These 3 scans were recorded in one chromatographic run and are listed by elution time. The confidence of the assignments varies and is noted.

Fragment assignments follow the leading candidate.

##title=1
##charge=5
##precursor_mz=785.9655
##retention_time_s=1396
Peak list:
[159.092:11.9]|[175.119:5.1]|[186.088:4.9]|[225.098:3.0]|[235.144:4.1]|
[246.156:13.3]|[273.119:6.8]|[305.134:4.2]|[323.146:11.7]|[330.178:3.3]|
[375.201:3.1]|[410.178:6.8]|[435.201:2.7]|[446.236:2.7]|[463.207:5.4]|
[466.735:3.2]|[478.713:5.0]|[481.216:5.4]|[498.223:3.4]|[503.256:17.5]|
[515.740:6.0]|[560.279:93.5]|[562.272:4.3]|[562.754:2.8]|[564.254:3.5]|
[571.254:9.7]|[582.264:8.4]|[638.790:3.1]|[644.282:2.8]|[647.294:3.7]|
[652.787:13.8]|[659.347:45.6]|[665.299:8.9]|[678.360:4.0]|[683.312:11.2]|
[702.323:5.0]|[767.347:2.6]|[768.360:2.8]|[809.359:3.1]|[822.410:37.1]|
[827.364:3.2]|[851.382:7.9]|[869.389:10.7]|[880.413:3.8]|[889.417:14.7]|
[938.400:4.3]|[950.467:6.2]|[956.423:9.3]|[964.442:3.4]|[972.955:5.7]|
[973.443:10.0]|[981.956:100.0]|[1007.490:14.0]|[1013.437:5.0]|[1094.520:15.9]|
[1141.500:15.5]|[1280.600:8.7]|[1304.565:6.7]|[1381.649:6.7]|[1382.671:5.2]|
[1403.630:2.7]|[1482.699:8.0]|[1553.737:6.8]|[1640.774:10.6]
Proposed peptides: not identified

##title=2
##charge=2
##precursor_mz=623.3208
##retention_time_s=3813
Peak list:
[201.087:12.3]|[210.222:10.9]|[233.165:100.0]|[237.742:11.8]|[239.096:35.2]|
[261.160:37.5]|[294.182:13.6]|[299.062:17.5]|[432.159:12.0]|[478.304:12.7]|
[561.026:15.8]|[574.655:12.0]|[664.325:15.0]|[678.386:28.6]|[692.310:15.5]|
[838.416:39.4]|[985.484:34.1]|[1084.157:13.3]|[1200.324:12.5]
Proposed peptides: not identified

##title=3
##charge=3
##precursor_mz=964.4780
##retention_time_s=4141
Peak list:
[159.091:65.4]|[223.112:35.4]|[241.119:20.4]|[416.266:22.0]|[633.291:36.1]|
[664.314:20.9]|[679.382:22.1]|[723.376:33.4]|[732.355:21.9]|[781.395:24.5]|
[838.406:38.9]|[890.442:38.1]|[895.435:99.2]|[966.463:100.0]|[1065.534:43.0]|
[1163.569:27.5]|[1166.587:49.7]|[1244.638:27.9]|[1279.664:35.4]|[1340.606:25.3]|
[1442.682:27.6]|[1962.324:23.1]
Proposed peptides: no reliable match

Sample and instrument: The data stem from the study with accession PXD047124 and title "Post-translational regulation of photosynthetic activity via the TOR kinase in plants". Sample source (organism): Nicotiana benthamiana. enzyme=trypsin. Measured on Q Exactive (HCD).